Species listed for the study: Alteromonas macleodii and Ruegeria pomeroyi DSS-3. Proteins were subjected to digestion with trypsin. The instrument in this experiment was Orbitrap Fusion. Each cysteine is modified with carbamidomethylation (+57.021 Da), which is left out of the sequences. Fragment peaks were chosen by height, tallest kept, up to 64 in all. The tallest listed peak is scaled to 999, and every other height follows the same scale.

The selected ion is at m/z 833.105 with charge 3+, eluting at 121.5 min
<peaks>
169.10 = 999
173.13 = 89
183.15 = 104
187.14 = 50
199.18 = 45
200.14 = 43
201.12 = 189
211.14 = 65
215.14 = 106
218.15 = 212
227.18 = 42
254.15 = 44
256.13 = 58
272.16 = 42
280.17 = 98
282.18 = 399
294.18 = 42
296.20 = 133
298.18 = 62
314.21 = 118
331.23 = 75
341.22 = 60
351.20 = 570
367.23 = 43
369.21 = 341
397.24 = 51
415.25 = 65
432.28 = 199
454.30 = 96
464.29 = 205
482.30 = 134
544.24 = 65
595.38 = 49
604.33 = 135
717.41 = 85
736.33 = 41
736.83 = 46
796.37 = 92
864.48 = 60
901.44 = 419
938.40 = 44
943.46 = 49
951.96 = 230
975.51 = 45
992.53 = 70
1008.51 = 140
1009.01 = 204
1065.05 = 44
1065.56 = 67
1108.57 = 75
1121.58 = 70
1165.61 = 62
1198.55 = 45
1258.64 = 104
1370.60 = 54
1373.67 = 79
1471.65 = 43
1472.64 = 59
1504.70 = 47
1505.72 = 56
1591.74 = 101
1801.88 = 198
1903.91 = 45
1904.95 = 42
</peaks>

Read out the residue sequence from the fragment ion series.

With m/z 833.105 and charge 3+, the precursor has a neutral mass of 2496.293 Da.

y-ion ladder, read starting at the C-terminus, from H2O plus a proton (19.018):
y2 218.15: +199.13 = a gap (could be A + K, in either order)
y3 331.23: +113.08 = L/I
y4 432.28: +101.05 = T
y6 604.33: +172.05 = a gap (could be D + G, in either order)
y7 717.41: +113.08 = L/I
y8 864.48: +147.07 = F
y9 992.53: +128.05 = Q
y10 1121.58: +129.05 = E
y11 1258.64: +137.06 = H
y12 1373.67: +115.03 = D
y13 1504.70: +131.03 = M
y14 1591.74: +87.04 = S
y16 1801.88: +210.14 = a gap (could be L/I + P, in either order)
From the end of the y ladder to the whole peptide (MH+): 695.42 = residues not identified by this step

b fragments, read from the N-terminus, starting with one proton (1.007):
b2 169.10: +168.09 = a gap (could be A + P, in either order)
b3 282.18: +113.08 = L/I
b4 369.21: +87.03 = S
b5 482.30: +113.09 = L/I
b6 595.38: +113.08 = L/I

The complement of y 1801.88 lies 101.05 from b 595.38: T

Result: (168.09 Da)LSLLT(210.14 Da)SMDHEQFL(172.05 Da)TL(199.13 Da), incomplete where a mass is shown. Each L may be isoleucine.

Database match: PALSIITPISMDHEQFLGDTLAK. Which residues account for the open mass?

Gap 168.09 -> PA (168.090)
Gap 210.14 -> PI (210.137)
Gap 172.05 -> GD (172.048)
Gap 199.13 -> AK (199.132)
Total: 2496.293 Da calculated, 2496.293 Da from the precursor.

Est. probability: 99%
Fragment ions: {"218.15": "y2 +AK", "331.23": "y3 +L", "432.28": "y4 +T", "604.33": "y6 +GD", "717.41": "y7 +L", "864.48": "y8 +F", "992.53": "y9 +Q", "1121.58": "y10 +E", "1258.64": "y11 +H", "1373.67": "y12 +D", "1504.70": "y13 +M", "1591.74": "y14 +S", "796.37": "y14²⁺", "1801.88": "y16 +PI", "901.44": "y16²⁺", "951.96": "y17²⁺ +T", "1008.51": "y18²⁺ +I", "1065.05": "y19²⁺ +I", "1108.57": "y20²⁺ +S", "169.10": "b2 +PA", "282.18": "b3 +L", "369.21": "b4 +S", "482.30": "b5 +I", "595.38": "b6 +I", "200.14": "y2-H2O", "201.12": "y2-NH3", "314.21": "y3-NH3", "415.25": "y4-NH3", "975.51": "y9-NH3", "351.20": "b4-H2O", "464.29": "b5-H2O", "341.22": "a4", "454.30": "a5", "183.15": "internal PI-CO", "187.14": "internal IT-CO", "199.18": "internal II-CO", "211.14": "internal PI", "215.14": "internal IT", "227.18": "internal II", "280.17": "internal PIS-H2O", "298.18": "internal PIS", "544.24": "internal PISMD", "1009.01": "y18²⁺ 13C", "1065.56": "y19²⁺ 13C", "1505.72": "y13 13C"}